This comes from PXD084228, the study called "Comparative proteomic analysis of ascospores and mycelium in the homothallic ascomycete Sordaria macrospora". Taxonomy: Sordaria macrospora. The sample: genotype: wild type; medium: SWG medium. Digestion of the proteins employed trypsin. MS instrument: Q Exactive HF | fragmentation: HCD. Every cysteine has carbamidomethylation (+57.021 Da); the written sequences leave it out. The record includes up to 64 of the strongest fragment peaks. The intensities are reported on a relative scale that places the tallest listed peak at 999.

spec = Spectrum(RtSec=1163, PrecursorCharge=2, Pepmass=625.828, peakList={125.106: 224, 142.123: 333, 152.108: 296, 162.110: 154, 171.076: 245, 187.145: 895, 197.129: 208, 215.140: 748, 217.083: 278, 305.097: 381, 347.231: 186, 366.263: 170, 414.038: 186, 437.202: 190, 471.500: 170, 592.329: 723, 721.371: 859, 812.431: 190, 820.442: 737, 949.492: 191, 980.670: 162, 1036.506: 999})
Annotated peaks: [(187.145, "a2"), (197.129, "b2-H2O"), (215.140, "b2"), (217.083, "SE internal"), (347.231, "y3"), (592.329, "y6"), (721.371, "y7"), (820.442, "y8"), (949.492, "y9"), (1036.506, "y10")]
Matches:
* LTSEVEGSTSLK (confidence 99%)
Modified residues: none | Chemical formula: C52H91N13O22 | Calculated monoisotopic mass: 1249.6402 Da | Matched intensity: 68% | Neutral mass: 1249.641 Da | Order not shown by the fragments: L1-T2, G7-T9, S10-K12